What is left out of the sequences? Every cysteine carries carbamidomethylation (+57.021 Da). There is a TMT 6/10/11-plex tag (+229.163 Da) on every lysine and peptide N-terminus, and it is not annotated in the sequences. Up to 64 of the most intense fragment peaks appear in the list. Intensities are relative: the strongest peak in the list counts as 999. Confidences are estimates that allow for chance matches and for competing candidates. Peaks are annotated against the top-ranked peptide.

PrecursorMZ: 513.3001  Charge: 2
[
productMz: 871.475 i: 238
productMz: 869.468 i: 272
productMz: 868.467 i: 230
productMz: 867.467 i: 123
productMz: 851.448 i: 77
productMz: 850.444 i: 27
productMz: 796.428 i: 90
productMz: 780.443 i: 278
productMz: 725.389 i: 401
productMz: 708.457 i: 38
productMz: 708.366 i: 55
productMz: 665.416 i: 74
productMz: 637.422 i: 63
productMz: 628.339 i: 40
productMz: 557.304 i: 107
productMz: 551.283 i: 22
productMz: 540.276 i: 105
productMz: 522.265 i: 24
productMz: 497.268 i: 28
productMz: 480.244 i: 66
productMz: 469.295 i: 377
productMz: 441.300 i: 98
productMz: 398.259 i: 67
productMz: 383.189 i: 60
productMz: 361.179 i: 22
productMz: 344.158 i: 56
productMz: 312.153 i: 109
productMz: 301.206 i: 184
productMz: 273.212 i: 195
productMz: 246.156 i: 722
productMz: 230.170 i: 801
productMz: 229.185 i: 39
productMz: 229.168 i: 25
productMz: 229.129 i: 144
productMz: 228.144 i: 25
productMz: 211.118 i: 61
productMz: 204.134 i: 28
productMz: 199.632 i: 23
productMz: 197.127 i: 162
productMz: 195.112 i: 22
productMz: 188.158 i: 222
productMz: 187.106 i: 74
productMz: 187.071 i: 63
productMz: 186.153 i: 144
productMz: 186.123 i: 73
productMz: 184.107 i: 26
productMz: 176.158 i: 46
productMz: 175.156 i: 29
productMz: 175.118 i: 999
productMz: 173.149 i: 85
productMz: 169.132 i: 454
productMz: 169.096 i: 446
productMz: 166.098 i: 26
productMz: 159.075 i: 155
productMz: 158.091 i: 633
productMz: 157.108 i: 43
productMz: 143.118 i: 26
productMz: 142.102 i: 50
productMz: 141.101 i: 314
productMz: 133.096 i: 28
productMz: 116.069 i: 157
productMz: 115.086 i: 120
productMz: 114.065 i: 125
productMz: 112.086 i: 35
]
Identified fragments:
112.086  Imm-R-NH3
141.101  internal PA-CO
157.108  y1-H2O
158.091  y1-NH3
159.075  internal DA-CO
169.096  internal PA
169.132  internal PV-CO
175.118  y1
187.071  internal DA
197.127  internal PV
228.144  y2-H2O
229.129  y2-NH3
230.170  cleaved tag
246.156  y2
273.212  a1
301.206  b1
312.153  internal PVD
344.158  y3-NH3
361.179  y3
383.189  internal APVD
398.259  b2
441.300  a3
469.295  b3
480.244  internal PAPVD
540.276  y5-NH3
551.283  internal PAPVDA
557.304  y5
628.339  y6
637.422  a5
665.416  b5
708.366  y7-NH3
725.389  y7
780.443  b6
Putative IDs:
1) APAPVDAR - 99%
Mods: only the fixed ones
Precursor error: -1.2 ppm
Matched intensity: 74%
Bond coverage: 6 of 7
Precursor neutral mass: 1024.586 Da

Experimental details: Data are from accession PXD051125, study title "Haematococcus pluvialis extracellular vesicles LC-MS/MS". Conditions of this sample: organism: Haematococcus pluvialis; material: extracellular vesicles from culture medium; treatment: high light (350 µmol/m2/s) and sodium acetate (45 mM) stress; extract: exosome protein extraction kit, tryptic peptides; method: TMT labelling, HPLC fractionation, LC-MS/MS. Digestion protease: trypsin.